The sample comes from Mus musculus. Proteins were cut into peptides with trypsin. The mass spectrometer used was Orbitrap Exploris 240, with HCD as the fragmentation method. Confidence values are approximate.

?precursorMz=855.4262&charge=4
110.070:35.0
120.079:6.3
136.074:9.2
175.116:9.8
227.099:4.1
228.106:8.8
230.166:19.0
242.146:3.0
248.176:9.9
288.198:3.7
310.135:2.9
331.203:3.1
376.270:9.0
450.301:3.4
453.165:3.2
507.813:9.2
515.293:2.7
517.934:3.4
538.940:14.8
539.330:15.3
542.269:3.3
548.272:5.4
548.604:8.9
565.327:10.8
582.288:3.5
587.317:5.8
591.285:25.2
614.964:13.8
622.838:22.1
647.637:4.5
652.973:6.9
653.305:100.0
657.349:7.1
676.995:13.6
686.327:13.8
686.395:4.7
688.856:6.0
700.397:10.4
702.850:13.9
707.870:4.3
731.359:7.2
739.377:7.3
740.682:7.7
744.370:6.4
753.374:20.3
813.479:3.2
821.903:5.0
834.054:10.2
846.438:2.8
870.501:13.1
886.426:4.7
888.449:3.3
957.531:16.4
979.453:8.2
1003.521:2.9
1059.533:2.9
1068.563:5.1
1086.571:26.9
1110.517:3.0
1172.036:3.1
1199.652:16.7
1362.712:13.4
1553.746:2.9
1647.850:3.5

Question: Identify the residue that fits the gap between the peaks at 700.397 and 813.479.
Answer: With a residue mass of 113.084, leucine or isoleucine (L/I) matches the gap of 113.082.

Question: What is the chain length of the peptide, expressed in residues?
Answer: It contains 27 residues.

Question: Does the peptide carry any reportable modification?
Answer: Modified: yes (a TMT 6/10/11-plex tag on the N-terminus, a TMT 6/10/11-plex tag on K3, deamidation on N6 and carbamidomethylation on C9).

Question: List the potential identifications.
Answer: {"[TMT6plex]-GGK[TMT6plex]VVN[Deamidated]DDC[Carbamidomethyl]THEADVYIESGIIQQVGR": "confident, 98%"}

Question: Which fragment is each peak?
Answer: 110.07 imm. H | 136.07 imm. Y | 175.12 y1 | 230.17 cleaved tag | 242.15 int IQ | 331.20 y3 | 450.30 b5 2+ | 453.17 int HEAD | 507.81 b6 2+ | 548.27 b11 3+ | 548.60 b11 3+ iso1 | 565.33 b7 2+ | 587.32 y5 | 591.29 b12 3+ | 614.96 b13 3+ | 622.84 b8 2+ | 653.31 b14 3+ | 686.33 b15 3+ | 700.40 y6 | 702.85 b9 2+ | 740.68 b16 3+ | 744.37 b10-H2O 2+ | 753.37 b10 2+ | 813.48 y7 | 821.90 b11 2+ | 870.50 y8 | 886.43 b12 2+ | 957.53 y9 | 979.45 b14 2+ | 1068.56 y10-H2O | 1086.57 y10 | 1110.52 b16 2+ | 1199.65 y11 | 1362.71 y12 | 1647.85 y15